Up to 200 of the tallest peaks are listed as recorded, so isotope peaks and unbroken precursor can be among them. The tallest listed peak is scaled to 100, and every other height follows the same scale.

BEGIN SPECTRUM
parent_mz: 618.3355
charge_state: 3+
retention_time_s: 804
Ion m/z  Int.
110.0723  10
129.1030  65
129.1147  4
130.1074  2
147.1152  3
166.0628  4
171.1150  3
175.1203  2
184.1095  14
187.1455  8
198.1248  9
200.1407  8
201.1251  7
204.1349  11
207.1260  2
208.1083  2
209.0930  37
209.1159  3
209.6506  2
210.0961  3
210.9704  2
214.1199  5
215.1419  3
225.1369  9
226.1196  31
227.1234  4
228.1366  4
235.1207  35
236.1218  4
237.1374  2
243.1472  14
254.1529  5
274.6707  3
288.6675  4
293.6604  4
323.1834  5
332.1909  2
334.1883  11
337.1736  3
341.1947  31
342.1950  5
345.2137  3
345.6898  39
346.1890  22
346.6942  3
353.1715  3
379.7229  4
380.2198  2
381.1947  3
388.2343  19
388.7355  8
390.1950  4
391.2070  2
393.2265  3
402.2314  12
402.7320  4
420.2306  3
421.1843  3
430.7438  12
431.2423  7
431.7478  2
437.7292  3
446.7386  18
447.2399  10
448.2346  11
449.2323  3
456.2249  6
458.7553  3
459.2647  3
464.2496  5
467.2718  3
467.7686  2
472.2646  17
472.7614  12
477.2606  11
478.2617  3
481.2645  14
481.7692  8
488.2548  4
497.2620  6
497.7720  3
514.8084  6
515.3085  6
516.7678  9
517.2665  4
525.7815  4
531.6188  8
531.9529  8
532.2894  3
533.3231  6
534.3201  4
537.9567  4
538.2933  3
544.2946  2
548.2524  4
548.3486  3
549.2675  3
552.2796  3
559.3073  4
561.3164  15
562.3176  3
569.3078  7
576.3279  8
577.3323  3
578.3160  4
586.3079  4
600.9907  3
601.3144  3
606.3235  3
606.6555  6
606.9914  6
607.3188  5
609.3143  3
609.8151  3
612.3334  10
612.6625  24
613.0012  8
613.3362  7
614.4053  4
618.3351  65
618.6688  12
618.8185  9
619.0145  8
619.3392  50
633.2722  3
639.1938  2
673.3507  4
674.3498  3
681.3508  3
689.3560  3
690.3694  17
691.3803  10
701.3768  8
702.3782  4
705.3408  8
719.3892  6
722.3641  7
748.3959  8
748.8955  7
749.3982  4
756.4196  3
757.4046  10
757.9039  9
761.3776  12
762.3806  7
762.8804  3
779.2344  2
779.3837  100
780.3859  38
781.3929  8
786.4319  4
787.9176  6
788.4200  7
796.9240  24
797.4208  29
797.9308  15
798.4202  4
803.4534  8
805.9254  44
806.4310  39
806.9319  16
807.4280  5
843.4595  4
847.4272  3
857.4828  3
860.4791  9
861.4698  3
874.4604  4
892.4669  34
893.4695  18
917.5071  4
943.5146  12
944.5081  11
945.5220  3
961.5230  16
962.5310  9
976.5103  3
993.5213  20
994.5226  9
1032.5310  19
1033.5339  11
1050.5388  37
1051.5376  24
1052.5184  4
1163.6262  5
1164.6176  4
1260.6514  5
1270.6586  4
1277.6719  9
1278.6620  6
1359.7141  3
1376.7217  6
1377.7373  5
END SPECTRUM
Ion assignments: 147.1152 = y(1), 204.1349 = y(2), 341.1947 = y(3), 456.2249 = y(4), 569.3078 = y(5), 722.3641 = y(6), 779.3837 = y(7), 390.1950 = y(7)^2, 892.4669 = y(8), 446.7386 = y(8)^2, 993.5213 = y(9), 497.2620 = y(9)^2, 1050.5388 = y(10), 1163.6262 = y(11), 1277.6719 = y(12), 1376.7217 = y(13), 757.4046 = y(14)^2, 805.9254 = y(15)^2, 243.1472 = b(2), 477.2606 = b(4), 576.3279 = b(5), 288.6675 = b(5)^2, 690.3694 = b(6), 345.6898 = b(6)^2, 803.4534 = b(7), 402.2314 = b(7)^2, 860.4791 = b(8), 430.7438 = b(8)^2, 961.5230 = b(9), 481.2645 = b(9)^2, 129.1030 = y(1)-H2O, 323.1834 = y(3)-H2O, 552.2796 = y(5)-NH3, 705.3408 = y(6)-NH3, 353.1715 = y(6)-NH3^2, 761.3776 = y(7)-H2O, 381.1947 = y(7)-H2O^2, 874.4604 = y(8)-H2O, 437.7292 = y(8)-H2O^2, 488.2548 = y(9)-H2O^2, 1032.5310 = y(10)-H2O, 516.7678 = y(10)-H2O^2, 1260.6514 = y(12)-NH3, 1359.7141 = y(13)-NH3, 796.9240 = y(15)-H2O^2, 797.4208 = y(15)-NH3^2, 861.4698 = y(16)-NH3^2, 225.1369 = b(2)-H2O, 226.1196 = b(2)-NH3, 559.3073 = b(5)-NH3, 673.3507 = b(6)-NH3, 337.1736 = b(6)-NH3^2, 786.4319 = b(7)-NH3, 393.2265 = b(7)-H2O^2, 843.4595 = b(8)-NH3, 943.5146 = b(9)-H2O, 472.2646 = b(9)-H2O^2, 748.3959 = b(14)-NH3^2, 612.3334 = p-H2O^3, 612.6625 = p-NH3^3, 618.3351 = p^3, 171.1150 = internal IG, 187.1455 = internal TI-CO, 200.1407 = internal NI-CO, 207.1260 = internal PH-CO, 214.1199 = internal VN, 215.1419 = internal TI, 228.1366 = internal NI, 235.1207 = internal PH, 237.1374 = internal HV, 334.1883 = internal PHV, 448.2346 = internal PHVN, 561.3164 = internal PHVNI, 110.0723 = immonium H, 130.1074 = y(1)-H2O+i, 227.1234 = b(2)-NH3+i, 236.1218 = internal PH+i, 342.1950 = y(3)+i, 346.1890 = b(6)^2+i, 346.6942 = b(6)^2+2i, 402.7320 = b(7)^2+i, 431.2423 = b(8)^2+i, 431.7478 = b(8)^2+2i, 447.2399 = y(8)^2+i, 478.2617 = b(4)+i, 481.7692 = b(9)^2+i, 517.2665 = y(10)-H2O^2+i, 562.3176 = internal PHVNI+i, 577.3323 = b(5)+i, 613.0012 = p-NH3^3+i, 613.3362 = p-NH3^3+2i, 618.6688 = p^3+i, 748.8955 = b(14)-NH3^2+i, 749.3982 = b(14)-NH3^2+2i, 757.9039 = y(14)^2+i, 762.3806 = y(7)-H2O+i, 780.3859 = y(7)+i, 781.3929 = y(7)+2i, 806.4310 = y(15)^2+i, 806.9319 = y(15)^2+2i, 807.4280 = y(15)^2+3i, 893.4695 = y(8)+i, 962.5310 = b(9)+i, 994.5226 = y(9)+i, 1033.5339 = y(10)-H2O+i, 1051.5376 = y(10)+i
Match: NKPHVNIGTIGH(+15.99)IDHGK, 90%
PTMs: oxidation on H12; Molecular formula: C80H129N27O24; Monoisotopic mass: 1851.9704 Da; Precursor error: +7.7 ppm; Share of listed intensity explained: 73%; Source protein: Elongation factor Tu (tuf, A0A4P6HN18); Observed mass: 1851.985 Da; Order taken from the database: N1-K2

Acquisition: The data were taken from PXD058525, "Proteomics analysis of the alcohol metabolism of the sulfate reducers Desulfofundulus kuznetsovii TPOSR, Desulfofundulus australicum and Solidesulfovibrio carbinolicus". The peptides result from digestion with trypsin. Instrument: Orbitrap Exploris 480 (fragmentation by HCD).